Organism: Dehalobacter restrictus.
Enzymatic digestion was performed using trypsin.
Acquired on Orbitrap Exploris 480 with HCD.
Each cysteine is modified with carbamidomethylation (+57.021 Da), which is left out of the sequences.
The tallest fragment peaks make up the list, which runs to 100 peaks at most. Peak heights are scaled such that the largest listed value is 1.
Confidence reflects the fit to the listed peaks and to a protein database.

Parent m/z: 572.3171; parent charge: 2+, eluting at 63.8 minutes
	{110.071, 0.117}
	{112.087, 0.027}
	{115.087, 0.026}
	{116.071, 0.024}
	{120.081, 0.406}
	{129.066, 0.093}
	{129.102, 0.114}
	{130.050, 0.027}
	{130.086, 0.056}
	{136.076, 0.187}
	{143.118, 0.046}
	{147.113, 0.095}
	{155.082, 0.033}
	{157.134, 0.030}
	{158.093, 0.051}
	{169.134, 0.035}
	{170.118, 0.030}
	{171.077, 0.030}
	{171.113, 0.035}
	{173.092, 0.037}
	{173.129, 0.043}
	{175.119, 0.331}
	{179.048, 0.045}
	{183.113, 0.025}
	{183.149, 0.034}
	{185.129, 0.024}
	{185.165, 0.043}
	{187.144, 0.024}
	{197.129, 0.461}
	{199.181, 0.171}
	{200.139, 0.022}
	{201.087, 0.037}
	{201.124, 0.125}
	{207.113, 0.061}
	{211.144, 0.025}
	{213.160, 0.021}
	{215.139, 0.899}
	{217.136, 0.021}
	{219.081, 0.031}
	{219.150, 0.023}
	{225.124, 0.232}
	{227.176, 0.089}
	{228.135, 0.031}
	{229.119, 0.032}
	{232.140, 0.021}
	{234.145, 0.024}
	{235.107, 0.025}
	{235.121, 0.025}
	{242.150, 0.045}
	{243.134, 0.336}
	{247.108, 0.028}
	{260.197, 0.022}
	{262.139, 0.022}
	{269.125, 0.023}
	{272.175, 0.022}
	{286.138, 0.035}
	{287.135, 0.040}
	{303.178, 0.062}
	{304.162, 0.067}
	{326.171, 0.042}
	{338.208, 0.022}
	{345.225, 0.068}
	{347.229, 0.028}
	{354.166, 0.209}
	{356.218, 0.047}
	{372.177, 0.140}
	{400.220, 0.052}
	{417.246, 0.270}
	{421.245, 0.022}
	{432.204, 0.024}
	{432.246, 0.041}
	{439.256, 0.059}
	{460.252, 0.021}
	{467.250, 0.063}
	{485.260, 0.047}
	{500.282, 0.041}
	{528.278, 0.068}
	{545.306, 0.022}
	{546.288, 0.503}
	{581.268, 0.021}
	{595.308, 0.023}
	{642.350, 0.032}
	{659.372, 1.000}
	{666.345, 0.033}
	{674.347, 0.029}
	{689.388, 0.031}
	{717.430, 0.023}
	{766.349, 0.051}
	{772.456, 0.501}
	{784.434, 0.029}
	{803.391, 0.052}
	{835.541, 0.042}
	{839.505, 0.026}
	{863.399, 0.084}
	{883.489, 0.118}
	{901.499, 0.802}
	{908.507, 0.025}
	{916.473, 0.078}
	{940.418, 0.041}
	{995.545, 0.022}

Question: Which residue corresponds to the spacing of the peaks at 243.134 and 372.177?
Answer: The residue mass of glutamate (E) is 129.043, which matches the gap of 129.043.

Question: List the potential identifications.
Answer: EIEILELER - 99%

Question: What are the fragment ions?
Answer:
imm. R-NH3 112.087
y1-NH3 158.093
y1 175.119
int. IL-CO 199.181
a2 215.139
b2-H2O 225.124
int. IL 227.176
b2 243.134
y2-NH3 287.135
y2 304.162
int. IEI-H2O 338.208
b3-H2O 354.166
int. IEI 356.218
b3 372.177
y3-NH3 400.220
y3 417.246
b4-H2O 467.250
b4 485.260
y4-H2O 528.278
y4 546.288
y5-NH3 642.350
y5 659.372
y6 772.456
y7-H2O 883.489
y7 901.499

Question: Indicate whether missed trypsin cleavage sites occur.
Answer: No.

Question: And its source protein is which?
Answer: Lon protease (lon, A0A857DM85), residues 198 to 206.

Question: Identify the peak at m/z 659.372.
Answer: Peak at m/z 659.372, assigned y5: the last 5 residues (LELER), charge 1+.